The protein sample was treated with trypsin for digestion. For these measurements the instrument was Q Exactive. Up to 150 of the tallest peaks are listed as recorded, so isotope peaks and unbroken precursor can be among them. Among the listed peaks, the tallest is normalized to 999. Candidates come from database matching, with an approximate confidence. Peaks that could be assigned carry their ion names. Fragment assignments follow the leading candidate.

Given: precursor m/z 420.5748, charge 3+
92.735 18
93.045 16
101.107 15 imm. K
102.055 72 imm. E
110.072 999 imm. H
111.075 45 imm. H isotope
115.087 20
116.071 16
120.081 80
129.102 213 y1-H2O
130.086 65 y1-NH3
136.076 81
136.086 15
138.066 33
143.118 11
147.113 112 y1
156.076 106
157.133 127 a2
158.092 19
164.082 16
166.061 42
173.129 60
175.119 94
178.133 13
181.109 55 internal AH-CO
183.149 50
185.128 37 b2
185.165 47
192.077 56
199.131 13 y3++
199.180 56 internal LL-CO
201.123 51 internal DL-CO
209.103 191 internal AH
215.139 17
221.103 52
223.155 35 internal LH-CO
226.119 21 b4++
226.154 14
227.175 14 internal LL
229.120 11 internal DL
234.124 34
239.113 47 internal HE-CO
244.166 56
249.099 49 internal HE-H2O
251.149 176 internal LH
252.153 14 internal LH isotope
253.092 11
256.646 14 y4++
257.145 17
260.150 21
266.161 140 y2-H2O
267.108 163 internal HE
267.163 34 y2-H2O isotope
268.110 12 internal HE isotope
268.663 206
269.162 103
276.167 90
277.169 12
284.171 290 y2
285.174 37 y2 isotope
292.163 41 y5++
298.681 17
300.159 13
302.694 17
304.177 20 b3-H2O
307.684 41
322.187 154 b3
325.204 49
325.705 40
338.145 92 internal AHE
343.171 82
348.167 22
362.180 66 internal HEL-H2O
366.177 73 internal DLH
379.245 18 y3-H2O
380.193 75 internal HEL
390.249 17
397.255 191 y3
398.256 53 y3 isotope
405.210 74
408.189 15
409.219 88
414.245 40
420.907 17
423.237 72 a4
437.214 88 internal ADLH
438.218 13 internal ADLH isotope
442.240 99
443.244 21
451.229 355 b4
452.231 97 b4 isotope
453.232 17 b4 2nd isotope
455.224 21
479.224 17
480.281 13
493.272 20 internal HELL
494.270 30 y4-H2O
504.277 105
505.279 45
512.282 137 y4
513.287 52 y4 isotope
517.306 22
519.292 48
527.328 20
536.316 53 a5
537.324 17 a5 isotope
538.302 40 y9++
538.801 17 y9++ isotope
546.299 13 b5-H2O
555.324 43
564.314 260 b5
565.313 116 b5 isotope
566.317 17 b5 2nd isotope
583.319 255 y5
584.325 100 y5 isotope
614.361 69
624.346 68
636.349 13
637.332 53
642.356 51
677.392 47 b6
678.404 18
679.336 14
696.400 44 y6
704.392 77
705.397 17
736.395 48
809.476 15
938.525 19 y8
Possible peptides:
- LAHELLADLHK: 99%
Mods: none | Error: -0.6 ppm | Intensity explained: 67% | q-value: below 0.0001 | Neutral mass: 1258.703 Da | Residues whose order the peaks leave open: L1-A2